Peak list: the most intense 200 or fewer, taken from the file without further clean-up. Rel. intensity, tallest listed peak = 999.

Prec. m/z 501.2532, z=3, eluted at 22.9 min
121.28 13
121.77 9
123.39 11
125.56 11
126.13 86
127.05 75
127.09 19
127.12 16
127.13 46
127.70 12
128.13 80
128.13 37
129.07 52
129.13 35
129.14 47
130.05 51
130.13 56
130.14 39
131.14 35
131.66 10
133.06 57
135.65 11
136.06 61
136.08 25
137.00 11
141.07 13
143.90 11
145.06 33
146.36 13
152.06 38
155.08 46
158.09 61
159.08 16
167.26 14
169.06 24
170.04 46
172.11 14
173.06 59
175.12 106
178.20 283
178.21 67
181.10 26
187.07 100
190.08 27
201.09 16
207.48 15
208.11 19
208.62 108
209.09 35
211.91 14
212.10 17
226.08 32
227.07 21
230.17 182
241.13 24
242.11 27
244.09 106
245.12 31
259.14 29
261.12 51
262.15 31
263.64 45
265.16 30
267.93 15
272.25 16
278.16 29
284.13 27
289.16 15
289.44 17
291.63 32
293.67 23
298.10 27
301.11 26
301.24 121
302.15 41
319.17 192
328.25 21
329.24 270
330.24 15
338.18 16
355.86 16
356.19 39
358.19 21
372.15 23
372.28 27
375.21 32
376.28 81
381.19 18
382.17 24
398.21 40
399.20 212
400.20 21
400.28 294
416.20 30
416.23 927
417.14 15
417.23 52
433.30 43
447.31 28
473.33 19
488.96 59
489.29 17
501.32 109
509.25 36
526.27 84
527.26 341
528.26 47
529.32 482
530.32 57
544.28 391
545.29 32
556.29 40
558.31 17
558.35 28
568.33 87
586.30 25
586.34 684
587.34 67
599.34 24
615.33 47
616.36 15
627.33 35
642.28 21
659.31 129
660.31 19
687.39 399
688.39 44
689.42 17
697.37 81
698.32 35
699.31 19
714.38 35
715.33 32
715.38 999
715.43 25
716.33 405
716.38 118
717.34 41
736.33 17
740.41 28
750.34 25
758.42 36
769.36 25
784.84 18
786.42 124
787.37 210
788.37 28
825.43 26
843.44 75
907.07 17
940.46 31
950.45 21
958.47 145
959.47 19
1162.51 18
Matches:
1) (tmt)-VAEGEAGDQPGSR | 99%
Modified residues: a TMT 6/10/11-plex tag on the N-terminus
Molecular formula: C58[13C]4H101N18[15N]O24
Monoisotopic mass: 1500.7371 Da
Intensity explained: 79%
Cleavages seen: 12 of 12
Protein: Target of EGR1 protein 1 (Toe1, Q9D2E2)
Protein positions: 385-397
Residues whose order the peaks leave open: none
What each peak is: 175.12: y(1), 262.15: y(2), 319.17: y(3), 416.23: y(4), 208.62: y(4)^2, 544.28: y(5), 659.31: y(6), 716.33: y(7), 787.37: y(8), 329.24: b(1), 400.28: b(2), 529.32: b(3), 586.34: b(4), 715.38: b(5), 786.42: b(6), 843.44: b(7), 958.47: b(8), 158.09: y(1)-NH3, 245.12: y(2)-NH3, 302.15: y(3)-NH3, 398.21: y(4)-H2O, 399.20: y(4)-NH3, 526.27: y(5)-H2O, 527.26: y(5)-NH3, 263.64: y(5)-H2O^2, 642.28: y(6)-NH3, 698.32: y(7)-H2O, 699.31: y(7)-NH3, 769.36: y(8)-H2O, 568.33: b(4)-H2O, 697.37: b(5)-H2O, 825.43: b(7)-H2O, 940.46: b(8)-H2O, 301.24: a(1), 372.28: a(2), 558.35: a(4), 687.39: a(5), 758.42: a(6), 127.05: int(GS-H2O), 127.09: int(PG-CO), 129.07: int(AG), 145.06: int(GS), 155.08: int(PG), 159.08: int(EG-CO), 169.06: int(EG-H2O), 173.06: int(GD), 187.07: int(EG), 201.09: int(AE), 242.11: int(PGS), 244.09: int(DQ), 301.11: int(GDQ), 372.15: int(AGDQ), 230.17: whole tag, 126.13: reporter, 127.12: reporter, 127.13: reporter, 128.13: reporter, 128.13: reporter, 129.13: reporter, 129.14: reporter, 130.13: reporter, 130.14: reporter, 131.14: reporter, 330.24: b(1) 13C, 400.20: y(4)-NH3 13C, 417.23: y(4) 13C, 528.26: y(5)-NH3 13C, 530.32: b(3) 13C, 545.29: y(5) 13C, 587.34: b(4) 13C, 660.31: y(6) 13C, 688.39: a(5) 13C, 716.38: b(5) 13C, 717.34: y(7) 13C, 788.37: y(8) 13C, 959.47: b(8) 13C

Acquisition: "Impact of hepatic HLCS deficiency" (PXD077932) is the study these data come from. The material is from Mus musculus. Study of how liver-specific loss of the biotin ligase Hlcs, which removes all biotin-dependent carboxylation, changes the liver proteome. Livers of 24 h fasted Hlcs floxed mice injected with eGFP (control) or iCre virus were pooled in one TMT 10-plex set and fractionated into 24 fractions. Experimental condition: run type: fraction series; material: liver; genotype: Hlcs floxed; time: 24 h fasted; tmt mix: eGFP-injected control and iCre-injected Hlcs liver knockout; fraction: 18. Cleaved with trypsin. Fragmentation: HCD; instrument: Orbitrap Fusion Lumos.